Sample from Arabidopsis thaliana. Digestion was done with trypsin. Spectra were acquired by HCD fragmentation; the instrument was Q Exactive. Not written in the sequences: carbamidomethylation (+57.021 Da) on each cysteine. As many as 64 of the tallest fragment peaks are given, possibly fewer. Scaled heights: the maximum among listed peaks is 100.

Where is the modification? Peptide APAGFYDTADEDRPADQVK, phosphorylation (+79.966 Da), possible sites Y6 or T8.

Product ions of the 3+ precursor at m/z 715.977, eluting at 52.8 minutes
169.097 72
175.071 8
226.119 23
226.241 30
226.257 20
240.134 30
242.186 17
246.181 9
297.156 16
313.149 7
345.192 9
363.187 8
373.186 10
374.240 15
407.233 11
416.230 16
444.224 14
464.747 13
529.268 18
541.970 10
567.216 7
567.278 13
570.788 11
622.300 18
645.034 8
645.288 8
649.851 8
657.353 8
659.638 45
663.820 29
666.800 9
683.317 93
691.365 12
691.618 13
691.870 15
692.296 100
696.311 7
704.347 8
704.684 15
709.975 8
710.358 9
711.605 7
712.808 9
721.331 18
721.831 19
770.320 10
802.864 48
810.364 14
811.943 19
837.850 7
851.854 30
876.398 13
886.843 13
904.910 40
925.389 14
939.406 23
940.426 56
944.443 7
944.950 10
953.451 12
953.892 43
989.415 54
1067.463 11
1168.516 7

Fits T8, not Y6: y12 2+ at 712.808 and y13 2+ at 770.320. The modification resides on T8; written in full, APAGFYDT[Phospho]ADEDRPADQVK.

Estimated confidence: secure
Fragment matches: 246.181: y2, 374.240: y3, 657.353: y6, 407.233: y7 2+, 464.747: y8 2+, 529.268: y9 2+, 622.300: y11 2+, 712.808: y12 2+, 770.320: y13 2+, 851.854: y14 2+, 925.389: y15 2+, 953.892: y16 2+, 989.415: y17 2+, 692.296: y18 3+, 169.097: b2, 240.134: b3, 297.156: b4, 444.224: b5, 886.843: b16 2+, 663.820: y12-H3PO4 2+, 721.331: y13-H3PO4 2+, 802.864: y14-H3PO4 2+, 904.910: y16-H3PO4 2+, 940.426: y17-H3PO4 2+, 876.398: b9-H3PO4, 837.850: b16-H3PO4 2+, 416.230: a5, 683.317: precursor-H3PO4 3+, 709.975: precursor-H2O 3+, 226.119: int PAG, 373.186: int PAGF, 721.831: y13-H3PO4 2+ isotope